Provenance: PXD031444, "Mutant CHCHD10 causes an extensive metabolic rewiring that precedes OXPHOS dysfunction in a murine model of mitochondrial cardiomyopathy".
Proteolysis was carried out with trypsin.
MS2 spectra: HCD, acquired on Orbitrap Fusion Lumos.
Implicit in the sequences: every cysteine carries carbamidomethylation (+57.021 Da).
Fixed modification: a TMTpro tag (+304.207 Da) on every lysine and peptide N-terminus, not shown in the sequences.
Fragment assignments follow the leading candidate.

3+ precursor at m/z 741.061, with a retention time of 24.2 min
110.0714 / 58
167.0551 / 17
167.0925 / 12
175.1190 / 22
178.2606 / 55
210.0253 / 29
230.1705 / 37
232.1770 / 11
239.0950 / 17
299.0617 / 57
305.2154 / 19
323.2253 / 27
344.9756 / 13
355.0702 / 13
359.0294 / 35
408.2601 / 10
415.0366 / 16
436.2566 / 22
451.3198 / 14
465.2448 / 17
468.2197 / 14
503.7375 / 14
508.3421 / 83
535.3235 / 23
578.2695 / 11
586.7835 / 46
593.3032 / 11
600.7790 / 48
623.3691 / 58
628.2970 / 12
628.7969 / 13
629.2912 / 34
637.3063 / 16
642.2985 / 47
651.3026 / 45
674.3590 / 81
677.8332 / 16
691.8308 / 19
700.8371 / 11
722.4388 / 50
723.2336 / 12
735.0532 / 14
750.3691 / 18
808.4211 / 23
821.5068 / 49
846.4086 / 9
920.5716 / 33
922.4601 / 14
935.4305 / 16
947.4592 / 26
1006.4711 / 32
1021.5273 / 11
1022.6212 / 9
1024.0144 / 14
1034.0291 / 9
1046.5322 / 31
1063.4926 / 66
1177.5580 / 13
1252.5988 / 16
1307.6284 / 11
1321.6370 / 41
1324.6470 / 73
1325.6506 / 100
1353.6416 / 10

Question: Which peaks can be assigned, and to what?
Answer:
- 508.3421: y2
- 1063.4926: b8
- 110.0714: Imm-H
- 623.3691: y3
- 722.4388: y4
- 821.5068: y5
- 600.7790: b9^2+
- 642.2985: b10-H2O^2+
- 651.3026: b10^2+
- 920.5716: y6
- 1006.4711: b7
- 305.2154: cleaved tag
- 691.8308: b11-H2O^2+
- 750.3691: b12^2+
- 465.2448: b1
- 935.4305: b6
- 735.0532: precursor-H2O^3+
- 451.3198: y1
- 700.8371: b11^2+
- 593.3032: b2

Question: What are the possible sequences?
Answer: CQGGNNAGHTVVVDGK (confidence 99%)
Apparently also in the isolation window: MVTGDNVNTAR, 2+, precursor 741.39. Ions: y1 175.1190, b2 535.3235, y6 674.3590, b5 808.4211, y8 846.4086, b6 922.4601, y9 947.4592, b7 1021.5273